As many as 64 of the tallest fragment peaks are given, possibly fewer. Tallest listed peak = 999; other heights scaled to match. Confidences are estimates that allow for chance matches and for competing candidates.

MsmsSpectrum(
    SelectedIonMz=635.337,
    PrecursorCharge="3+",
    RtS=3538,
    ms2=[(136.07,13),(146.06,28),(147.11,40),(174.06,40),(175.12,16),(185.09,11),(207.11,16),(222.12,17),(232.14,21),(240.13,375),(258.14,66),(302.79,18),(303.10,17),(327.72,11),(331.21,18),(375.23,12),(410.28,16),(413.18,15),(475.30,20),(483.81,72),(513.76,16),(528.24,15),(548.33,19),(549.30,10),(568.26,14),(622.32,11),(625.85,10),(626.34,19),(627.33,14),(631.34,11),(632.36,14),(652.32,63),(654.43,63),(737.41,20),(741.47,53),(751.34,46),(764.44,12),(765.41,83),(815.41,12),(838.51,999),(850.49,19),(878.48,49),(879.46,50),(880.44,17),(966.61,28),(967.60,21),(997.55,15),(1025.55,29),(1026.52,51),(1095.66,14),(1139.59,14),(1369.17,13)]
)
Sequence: SRGFGFILFKDSSSVEK (high, 90%)
Bonds covered: 6 of 16 | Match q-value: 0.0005 | Source protein: Heterogeneous nuclear ribonucleoprotein A/B (Hnrnpab, Q99020) | Species: Mus musculus | Stretches of unproven order: S1-F6, D11-E16
Interpreted peaks:
  147.11 y1
  258.14 y2-H2O
  513.76 y9^2
  652.32 b6
  737.41 a7
  751.34 y7
  765.41 b7
  850.49 a8
  878.48 b8
  997.55 a9
  1025.55 b9
  1139.59 y10

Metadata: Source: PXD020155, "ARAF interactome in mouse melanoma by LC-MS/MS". The sample under study is from Mus musculus. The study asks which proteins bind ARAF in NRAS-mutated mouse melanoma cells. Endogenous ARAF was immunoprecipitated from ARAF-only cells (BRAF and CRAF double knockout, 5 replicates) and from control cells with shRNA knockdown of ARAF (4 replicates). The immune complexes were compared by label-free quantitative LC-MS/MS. Recorded for this sample: strain: NRAS-mutated mouse melanoma cells; material: cultured melanoma cells; medium: HAM F-12 with 10% fetal bovine serum; extract: anti-ARAF immunoprecipitation, on-bead tryptic digest. The protease here was trypsin. Tandem mass spectra were obtained on Q Exactive HF-X by means of HCD fragmentation.